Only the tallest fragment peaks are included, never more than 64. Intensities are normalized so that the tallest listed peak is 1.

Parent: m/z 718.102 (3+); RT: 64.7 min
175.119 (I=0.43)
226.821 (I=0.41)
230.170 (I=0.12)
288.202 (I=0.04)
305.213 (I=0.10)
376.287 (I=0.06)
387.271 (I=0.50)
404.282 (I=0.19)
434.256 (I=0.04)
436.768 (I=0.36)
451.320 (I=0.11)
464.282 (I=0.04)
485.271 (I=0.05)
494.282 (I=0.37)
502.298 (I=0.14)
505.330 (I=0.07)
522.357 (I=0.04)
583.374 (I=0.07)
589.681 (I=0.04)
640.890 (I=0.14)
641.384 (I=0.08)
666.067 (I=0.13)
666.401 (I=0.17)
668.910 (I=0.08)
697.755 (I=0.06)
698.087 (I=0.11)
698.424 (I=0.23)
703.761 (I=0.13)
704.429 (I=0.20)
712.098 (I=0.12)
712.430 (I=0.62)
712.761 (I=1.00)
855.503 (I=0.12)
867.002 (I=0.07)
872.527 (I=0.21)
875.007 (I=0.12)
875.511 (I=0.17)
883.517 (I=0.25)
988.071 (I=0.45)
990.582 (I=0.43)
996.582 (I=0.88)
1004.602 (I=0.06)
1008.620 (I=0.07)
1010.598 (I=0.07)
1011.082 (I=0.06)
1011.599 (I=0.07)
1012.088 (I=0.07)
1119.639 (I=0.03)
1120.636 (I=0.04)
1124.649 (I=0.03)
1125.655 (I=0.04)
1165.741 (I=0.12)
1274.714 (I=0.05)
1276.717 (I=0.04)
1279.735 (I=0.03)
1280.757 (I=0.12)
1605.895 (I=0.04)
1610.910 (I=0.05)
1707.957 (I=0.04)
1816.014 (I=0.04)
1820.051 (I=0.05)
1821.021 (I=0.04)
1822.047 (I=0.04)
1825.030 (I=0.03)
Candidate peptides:
1. [+304.2071]-VTIK[+304.2071]DDTIRDVIR	99%
Formula: C82[13C]14H168N22[15N]4O28
Explained intensity: 53%
Cleavages seen: 8 of 12
Protein match: Lon protease (lon, Q6MH16)
Position in protein: 520-532
Observed mass: 2151.284 Da
What each peak is:
- prec-NH3^3 isotope, 712.761
- prec-NH3^3, 712.430
- y_3, 387.271
- y_1, 175.119
- y_8^2, 494.282
- y_7^2, 436.768
- b_10^2, 883.517
- y_7, 872.527
- b_1, 404.282
- y_12^2 isotope, 875.511
- y_4, 502.298
- b_6^2, 640.890
- b_6, 1280.757
- b_5, 1165.741
- y_12^2, 875.007
- y_7-NH3, 855.503
- prec-H2O^3, 712.098
- cleaved tag, 305.213
- b_2, 505.330
- b_5^2, 583.374
- a_1, 376.287
- y_4-NH3, 485.271
- y_2, 288.202

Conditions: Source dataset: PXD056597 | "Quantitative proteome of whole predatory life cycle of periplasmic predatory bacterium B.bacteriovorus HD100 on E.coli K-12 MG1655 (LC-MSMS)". Sample origin: Bdellovibrio bacteriovorus HD100. Sample details: strain: HD100 and K-12 MG1655; material: cell pellet; genotype: wild type; medium: Ca/HEPES buffer. Protein cleavage by trypsin. Spectrometer: Orbitrap Fusion Lumos.